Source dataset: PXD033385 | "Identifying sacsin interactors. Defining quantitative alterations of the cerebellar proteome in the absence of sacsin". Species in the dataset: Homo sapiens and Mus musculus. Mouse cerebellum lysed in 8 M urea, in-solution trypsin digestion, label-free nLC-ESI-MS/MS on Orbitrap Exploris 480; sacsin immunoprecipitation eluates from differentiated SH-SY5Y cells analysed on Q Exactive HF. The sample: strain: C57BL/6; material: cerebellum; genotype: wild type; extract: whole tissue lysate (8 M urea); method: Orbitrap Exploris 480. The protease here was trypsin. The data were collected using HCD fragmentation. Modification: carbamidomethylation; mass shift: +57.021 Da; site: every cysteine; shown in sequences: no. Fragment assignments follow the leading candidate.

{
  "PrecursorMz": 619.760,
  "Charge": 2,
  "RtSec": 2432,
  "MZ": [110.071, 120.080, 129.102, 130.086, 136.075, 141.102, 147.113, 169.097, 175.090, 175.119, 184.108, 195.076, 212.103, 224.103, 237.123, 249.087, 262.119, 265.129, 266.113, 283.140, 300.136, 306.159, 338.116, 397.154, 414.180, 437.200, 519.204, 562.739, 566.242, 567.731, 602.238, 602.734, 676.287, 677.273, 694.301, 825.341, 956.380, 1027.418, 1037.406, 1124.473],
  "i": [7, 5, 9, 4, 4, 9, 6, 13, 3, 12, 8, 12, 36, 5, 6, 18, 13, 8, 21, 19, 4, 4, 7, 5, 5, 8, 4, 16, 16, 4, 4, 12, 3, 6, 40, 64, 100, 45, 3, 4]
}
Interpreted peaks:
m/z 175.12: y1
m/z 306.16: y2
m/z 437.20: y3
m/z 566.24: y4
m/z 694.30: y5
m/z 825.34: y6
m/z 956.38: y7
m/z 1027.42: y8
m/z 1124.47: y9
m/z 562.74: y9++
m/z 212.10: b2
m/z 283.14: b3
m/z 414.18: b4
m/z 676.29: y5-H2O
m/z 677.27: y5-NH3
m/z 195.08: b2-NH3
m/z 265.13: b3-H2O
m/z 266.11: b3-NH3
m/z 397.15: b4-NH3
m/z 184.11: a2
m/z 141.10: internal PA-CO
m/z 169.10: internal PA
m/z 300.14: internal PAM
Top hit: NPAMMQEMMR
Reliability: secure, 99%
Mods: none
Molecular formula: C48H83N15O15S4
Cleavages seen: 9 of 9
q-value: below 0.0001
Observed mass: 1237.505 Da
Stretches of unproven order: none